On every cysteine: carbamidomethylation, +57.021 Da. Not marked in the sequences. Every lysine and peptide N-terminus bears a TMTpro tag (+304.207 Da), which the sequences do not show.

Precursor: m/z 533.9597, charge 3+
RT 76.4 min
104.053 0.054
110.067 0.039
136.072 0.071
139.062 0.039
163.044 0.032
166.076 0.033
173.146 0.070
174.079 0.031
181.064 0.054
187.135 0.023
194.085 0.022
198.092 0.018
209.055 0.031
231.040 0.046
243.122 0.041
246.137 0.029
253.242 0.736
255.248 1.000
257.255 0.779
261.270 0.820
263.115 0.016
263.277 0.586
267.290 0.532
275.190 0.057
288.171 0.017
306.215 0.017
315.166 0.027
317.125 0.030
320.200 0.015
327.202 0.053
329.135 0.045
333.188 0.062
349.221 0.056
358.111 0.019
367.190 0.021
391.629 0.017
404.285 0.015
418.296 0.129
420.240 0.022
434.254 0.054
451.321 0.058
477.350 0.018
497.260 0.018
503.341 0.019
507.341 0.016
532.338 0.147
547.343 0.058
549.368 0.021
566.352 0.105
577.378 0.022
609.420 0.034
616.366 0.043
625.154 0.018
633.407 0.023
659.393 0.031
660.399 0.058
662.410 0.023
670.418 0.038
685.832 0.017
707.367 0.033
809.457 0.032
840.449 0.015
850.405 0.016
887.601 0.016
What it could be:
  LNQMDQDK, 0.90
Mods: only the fixed ones; Elemental formula: C55[13C]14H116N14[15N]4O22S; Monoisotopic mass: 1598.8583 Da; Mass error: -0.7 ppm; Explained intensity: 8%; Source protein: DNA replication licensing factor MCM2 (Mcm2, G3H7V9); Residues: 736-743; Organism: Cricetulus griseus; Stretches of unproven order: M4-Q6
Peak annotations:
| m/z | ion |
|---|---|
| 104.053 | Imm-M |
| 418.296 | b1 |
| 451.321 | y1 |
| 532.338 | b2 |
| 566.352 | y2 |
| 660.399 | b3 |

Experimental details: In terms of species, the sample is from Cricetulus griseus. Sample conditions: run type: fraction series; strain: CHO-K1 GS; material: cells; extract: tryptic peptides, high pH reversed-phase fraction; fraction: fraction 2. Digest: trypsin. Analysis was carried out on timsTOF Pro.